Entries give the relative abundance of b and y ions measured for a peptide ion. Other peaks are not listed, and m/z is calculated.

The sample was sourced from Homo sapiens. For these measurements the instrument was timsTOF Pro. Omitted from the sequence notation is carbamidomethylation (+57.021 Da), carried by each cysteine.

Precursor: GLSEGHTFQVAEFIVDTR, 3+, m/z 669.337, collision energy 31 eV
[
- 490.2620 100 = y4
- 750.4145 45 = y6
- 479.2249 39 = b9^2+
- 879.4570 37 = y7
- 276.1666 28 = y2
- 603.3461 26 = y5
- 415.1956 25 = b8^2+
- 375.7109 24 = y6^2+
- 1056.5109 22 = b10
- 391.1936 21 = y3
- 440.2322 20 = y7^2+
- 525.2849 20 = y9^2+
- 528.7591 19 = b10^2+
- 628.7990 18 = b12^2+
- 682.3155 16 = b7
- 957.4424 16 = b9
- 1127.5480 15 = b11
- 581.2678 14 = b6
- 874.9338 13 = y15^2+
- 950.4942 13 = y8
- 1403.6591 12 = b13
- 1049.5626 11 = y9
- 564.2776 11 = b11^2+
- 702.3331 11 = b13^2+
- 758.8752 10 = b14^2+
- 918.4498 9 = y16^2+
- 1177.6212 5 = y10
- 829.3839 5 = b8
- 1256.5906 3 = b12
]

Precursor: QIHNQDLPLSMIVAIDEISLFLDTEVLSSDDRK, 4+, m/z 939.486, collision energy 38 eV
[
- 695.8610 100 = b12^2+
- 620.2998 76 = y5
- 493.2518 72 = b4
- 959.4906 70 = b17^2+
- 1059.5582 69 = b9
- 473.7407 65 = b8^2+
- 1277.6307 62 = b11
- 762.8807 62 = y13^2+
- 530.2827 59 = b9^2+
- 418.2408 53 = y3
- 1146.5902 51 = b10
- 460.2458 51 = y8^2+
- 573.7988 51 = b10^2+
- 780.9138 51 = b14^2+
- 819.4227 50 = y14^2+
- 1098.0575 49 = y19^2+
- 425.2143 47 = b7^2+
- 368.6723 47 = b6^2+
- 1183.1104 44 = y21^2+
- 1133.5760 42 = y20^2+
- 639.3190 42 = b11^2+
- 575.2910 41 = y10^2+
- 984.0020 41 = y17^2+
- 745.3952 41 = b13^2+
- 894.9693 41 = b16^2+
- 1239.6523 41 = y22^2+
- 707.3318 40 = y6
- 849.4213 39 = b7
- 689.3464 39 = y12^2+
- 919.4807 39 = y16^2+
- 736.3373 35 = b6
- 862.9387 34 = y15^2+
- 1390.7147 32 = b12
- 1048.5270 30 = y9
- 621.3104 30 = b5
- 837.4558 25 = b15^2+
- 1041.5155 23 = y18^2+
- 820.4159 23 = y7
- 1305.1726 23 = y23^2+
- 1348.6886 22 = y24^2+
- 919.4843 21 = y8
- 1059.5486 13 = b19^2+
- 1489.7832 13 = b13
]

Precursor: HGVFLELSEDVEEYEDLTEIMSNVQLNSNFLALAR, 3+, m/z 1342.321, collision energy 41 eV
[
- 804.4727 100 = y7
- 430.2773 95 = y4
- 742.8488 64 = b13^2+
- 1271.1364 53 = y22^2+
- 1174.5444 52 = b20^2+
- 1246.6902 49 = y11
- 543.3613 46 = y5
- 690.4297 39 = y6
- 891.5047 35 = y8
- 1118.6317 30 = y10
- 1005.5476 20 = y9
- 1345.7587 16 = y12
]

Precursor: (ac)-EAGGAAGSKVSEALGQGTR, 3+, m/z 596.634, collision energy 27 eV
[
- 631.3522 100 = y6
- 831.4319 96 = y8
- 702.3893 92 = y7
- 351.6983 86 = y7^2+
- 461.2467 84 = y4
- 664.3281 72 = b15^2+
- 543.7567 66 = b12^2+
- 1086.5062 66 = b12
- 499.2147 64 = b6
- 509.2698 53 = y10^2+
- 773.4026 36 = y17^2+
- 276.1666 31 = y2
]

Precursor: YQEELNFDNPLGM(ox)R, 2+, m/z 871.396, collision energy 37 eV
[
- 379.1758 100 = y3
- 703.3556 90 = y6
- 818.3825 82 = y7
- 421.1718 78 = b3
- 1079.4939 66 = y9
- 550.2144 65 = b4
- 924.4098 63 = b7
- 1450.6631 46 = y12
- 492.2599 45 = y4
- 589.3126 40 = y5
- 1192.5779 35 = y10
- 663.2985 33 = b5
- 965.4509 32 = y8
- 777.3414 25 = b6
]

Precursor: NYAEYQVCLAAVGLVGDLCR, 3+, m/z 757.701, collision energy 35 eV
[
- 889.4560 100 = y8
- 620.2820 68 = y5
- 719.3505 61 = y6
- 769.3151 55 = b6
- 868.3835 45 = b7
- 988.5244 43 = y9
- 494.7658 42 = y9^2+
- 1028.4142 42 = b8
- 445.2317 32 = y8^2+
- 478.1932 29 = b4
- 832.4346 29 = y7
- 335.1496 26 = y2
- 641.2566 25 = b5
- 530.2844 23 = y10^2+
- 448.2337 21 = y3
- 1059.5615 21 = y10
- 278.1135 20 = b2
- 349.1506 20 = b3
- 563.2606 17 = y4
- 1212.5354 15 = b10
- 1283.5725 15 = b11
- 1130.5986 13 = y11
- 622.3450 6 = y12^2+
- 1243.6827 5 = y12
- 1141.4983 2 = b9
]

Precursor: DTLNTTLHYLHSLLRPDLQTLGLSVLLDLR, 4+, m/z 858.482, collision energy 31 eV
[
- 815.4985 100 = y7
- 464.7949 93 = y8^2+
- 288.2030 79 = y2
- 728.4665 64 = y6
- 928.5826 36 = y8
- 629.3981 29 = y5
- 985.6041 6 = y9
]

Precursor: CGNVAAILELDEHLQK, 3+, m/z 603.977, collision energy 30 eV
[
- 882.4680 100 = y7
- 562.8010 74 = y9^2+
- 769.3839 64 = y6
- 525.3143 64 = y4
- 768.3798 61 = b14^2+
- 431.1707 55 = b4
- 690.3801 55 = y12^2+
- 796.9358 54 = y14^2+
- 218.0594 54 = b2
- 506.2589 53 = y8^2+
- 441.7376 50 = y7^2+
- 686.3290 45 = b7
- 1011.5106 42 = y8
- 502.2079 41 = b5
- 799.4131 38 = b8
- 275.1714 29 = y2
- 1237.6787 26 = y10
- 832.4091 24 = b15^2+
- 928.4557 23 = b9
- 654.3569 21 = y5
- 1124.5946 20 = y9
- 573.2449 18 = b6
- 332.1023 10 = b3
]

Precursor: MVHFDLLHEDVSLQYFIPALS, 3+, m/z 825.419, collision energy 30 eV
[
- 647.3763 100 = y6
- 387.2238 93 = y4
- 768.8794 70 = b13^2+
- 810.4396 70 = y7
- 987.9745 68 = b16^2+
- 1044.5166 64 = b17^2+
- 500.3079 62 = y5
- 914.4404 40 = b15^2+
]